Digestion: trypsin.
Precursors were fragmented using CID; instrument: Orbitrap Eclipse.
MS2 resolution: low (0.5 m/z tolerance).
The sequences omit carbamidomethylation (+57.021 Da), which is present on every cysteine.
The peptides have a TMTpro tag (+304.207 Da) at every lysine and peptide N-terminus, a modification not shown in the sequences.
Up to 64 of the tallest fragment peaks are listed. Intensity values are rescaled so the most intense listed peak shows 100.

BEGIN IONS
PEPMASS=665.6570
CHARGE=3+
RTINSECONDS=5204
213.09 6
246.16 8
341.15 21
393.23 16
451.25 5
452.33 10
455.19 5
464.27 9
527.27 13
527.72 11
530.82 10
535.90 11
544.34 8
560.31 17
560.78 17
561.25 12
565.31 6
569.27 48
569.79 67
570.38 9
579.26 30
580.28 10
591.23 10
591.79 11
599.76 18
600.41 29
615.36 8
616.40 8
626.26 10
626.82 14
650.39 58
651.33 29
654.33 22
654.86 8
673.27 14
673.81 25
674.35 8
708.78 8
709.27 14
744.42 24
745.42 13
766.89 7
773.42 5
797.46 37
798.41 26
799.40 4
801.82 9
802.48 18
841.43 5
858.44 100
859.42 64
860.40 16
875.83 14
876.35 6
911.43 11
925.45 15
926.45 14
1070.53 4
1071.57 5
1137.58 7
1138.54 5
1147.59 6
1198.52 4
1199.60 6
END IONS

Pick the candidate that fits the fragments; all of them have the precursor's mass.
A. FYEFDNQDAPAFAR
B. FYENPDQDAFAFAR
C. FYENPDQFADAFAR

Selected: C, FYENPDQFADAFAR. For the b and y ions, the match counts are 9 for A, 14 for B and 16 for C.

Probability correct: 0.99
Identified fragments: 246.16 is y2, 393.23 is y3, 464.27 is y4, 579.26 is y5, 650.39 is y6, 797.46 is y7, 925.45 is y8, 1137.58 is y10, 569.27 is y10++, 626.26 is y11++, 452.33 is b1, 615.36 is b2, 744.42 is b3, 858.44 is b4, 1070.53 is b6, 535.90 is b6++, 1198.52 is b7, 599.76 is b7++, 673.81 is b8++, 708.78 is b9++, 801.82 is b11++, 560.31 is y10-H2O++, 841.43 is b4-NH3, 580.28 is y5 iso1, 651.33 is y6 iso1, 745.42 is b3 iso1, 859.42 is b4 iso1, 1138.54 is y10 iso1